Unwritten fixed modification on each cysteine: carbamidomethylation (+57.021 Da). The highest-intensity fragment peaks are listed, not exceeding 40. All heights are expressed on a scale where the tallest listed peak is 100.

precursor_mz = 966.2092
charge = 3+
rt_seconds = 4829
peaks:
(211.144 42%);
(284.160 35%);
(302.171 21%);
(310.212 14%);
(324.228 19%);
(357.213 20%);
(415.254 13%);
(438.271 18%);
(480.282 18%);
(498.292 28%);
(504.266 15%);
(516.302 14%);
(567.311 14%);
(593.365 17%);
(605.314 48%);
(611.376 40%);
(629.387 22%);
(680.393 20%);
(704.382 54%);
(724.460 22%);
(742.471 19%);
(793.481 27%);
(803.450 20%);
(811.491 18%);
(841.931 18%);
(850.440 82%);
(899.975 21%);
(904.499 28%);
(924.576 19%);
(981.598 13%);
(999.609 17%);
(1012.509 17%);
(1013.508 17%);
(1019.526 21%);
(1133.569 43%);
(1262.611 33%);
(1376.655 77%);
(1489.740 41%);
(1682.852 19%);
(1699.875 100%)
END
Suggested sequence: STLLTLLSLGVVPIINENDTVVTDEIK
Certainty: 0.99
Also possible: n/a
Modifications: none
Monoisotopic mass: 2895.6056 Da
Precursor error: +0.1 ppm
Share of listed intensity explained: 90%
Cleavages seen: 18 of 26
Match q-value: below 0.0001
Taxon: Cupriavidus necator
Neutral mass: 2895.606 Da
Residues the ladder does not order: S1-L3, S8-G10, P13-I14, D24-K27
Identified fragments: y15+ at 1699.875 | y15++ at 850.440 | y12+ at 1376.655 | y6+ at 704.382 | y5+ at 605.314 | y10+ at 1133.569 | int PI at 211.144 | y13+ at 1489.740 | b6-H2O+ at 611.376 | b3-H2O+ at 284.160 | y11+ at 1262.611 | b5-H2O+ at 498.292 | y8+ at 904.499 | b7-H2O+ at 724.460 | b6+ at 629.387 | b3+ at 302.171 | y9+ at 1019.526 | y16++ at 899.975 | int SLGV at 357.213 | y7+ at 803.450 | int PII at 324.228 | b9-H2O+ at 924.576 | y15-NH3+ at 1682.852 | b7+ at 742.471 | b8-H2O+ at 811.491 | y15-NH3++ at 841.931 | int PIIN at 438.271 | b10+ at 999.609 | y4+ at 504.266 | int PIINE at 567.311 | int VPI at 310.212 | b5+ at 516.302 | b4+ at 415.254 | b10-H2O+ at 981.598

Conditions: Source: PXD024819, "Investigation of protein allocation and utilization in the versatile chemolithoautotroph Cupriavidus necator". The sample comes from Cupriavidus necator H16. The study asks how the chemolithoautotroph Cupriavidus necator H16 allocates its proteome across growth conditions. Cells were grown in chemostats limited by fructose, formate, succinate or ammonium, with the dilution (growth) rate raised stepwise from 0.05 to 0.25 per hour. Steady-state proteomes were quantified label-free and used to constrain a resource balance analysis model. Sample details: strain: H16 (DSM 428); genome: GCA_000009285.2; material: whole cells; setting: chemostat steady state; medium: minimal medium, ammonium limitation (fructose carbon source); dilution rate: 0.20 per hour. The enzyme used for digestion was trypsin. The mass spectrometer used was Q Exactive HF, with HCD as the fragmentation method.